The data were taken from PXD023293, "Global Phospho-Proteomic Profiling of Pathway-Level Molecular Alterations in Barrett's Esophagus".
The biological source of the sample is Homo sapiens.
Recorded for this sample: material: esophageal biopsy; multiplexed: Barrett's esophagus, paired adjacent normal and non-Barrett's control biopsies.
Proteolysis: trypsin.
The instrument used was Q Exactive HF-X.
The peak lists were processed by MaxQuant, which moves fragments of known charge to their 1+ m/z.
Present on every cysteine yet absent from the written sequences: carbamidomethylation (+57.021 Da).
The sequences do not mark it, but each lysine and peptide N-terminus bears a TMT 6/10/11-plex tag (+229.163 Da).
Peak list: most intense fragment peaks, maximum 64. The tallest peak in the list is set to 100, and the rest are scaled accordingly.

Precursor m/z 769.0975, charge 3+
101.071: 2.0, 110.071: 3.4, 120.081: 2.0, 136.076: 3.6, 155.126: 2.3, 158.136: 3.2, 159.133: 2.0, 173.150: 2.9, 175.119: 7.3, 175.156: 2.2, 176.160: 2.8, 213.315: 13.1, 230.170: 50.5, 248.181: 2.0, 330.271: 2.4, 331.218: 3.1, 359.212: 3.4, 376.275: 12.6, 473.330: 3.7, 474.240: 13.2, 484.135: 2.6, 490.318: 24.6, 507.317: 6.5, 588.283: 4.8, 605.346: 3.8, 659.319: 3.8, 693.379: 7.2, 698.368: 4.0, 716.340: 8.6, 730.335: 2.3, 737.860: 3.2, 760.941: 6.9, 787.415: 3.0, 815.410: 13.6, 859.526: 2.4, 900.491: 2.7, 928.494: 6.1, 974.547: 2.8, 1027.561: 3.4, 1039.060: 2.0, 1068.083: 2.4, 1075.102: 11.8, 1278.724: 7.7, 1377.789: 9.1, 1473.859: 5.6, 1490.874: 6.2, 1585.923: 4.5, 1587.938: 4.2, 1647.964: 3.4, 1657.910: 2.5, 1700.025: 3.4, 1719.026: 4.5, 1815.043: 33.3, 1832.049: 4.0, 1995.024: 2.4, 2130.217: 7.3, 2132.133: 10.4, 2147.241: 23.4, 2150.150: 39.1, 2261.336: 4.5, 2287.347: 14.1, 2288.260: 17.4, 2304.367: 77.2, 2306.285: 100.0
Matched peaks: y1 +K at 376.275, y2 +M at 507.317, y4 +GE at 693.379, y7 +NNK at 1278.724, y8 +V at 1377.789, y9 +I at 1490.874, y13 at 1832.049, b1 +E at 359.212, b2 +D at 474.240, b3 +N at 588.283, b4 +A at 659.319, b5 +G at 716.340, b6 +V at 815.410, b7 +I at 928.494, b8 +V at 1027.561, y9-NH3 at 1473.859, a1 at 331.218, a6 at 787.415, tag ion at 230.170
Top candidate: EDNAGVIVNNKGEMK
Match probability: 99%
Competing matches: none found
Chemical formula: C90[13C]12H172N23[15N]3O31S; Calculated mass: 2304.2716 Da; Precursor error: -0.4 ppm; Intensity explained: 27%; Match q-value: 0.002; Protein match: Large ribosomal subunit protein uL14 (RPL23, P62829); Residues: 99-113; Order not shown by the fragments: N9-K11, G12-E13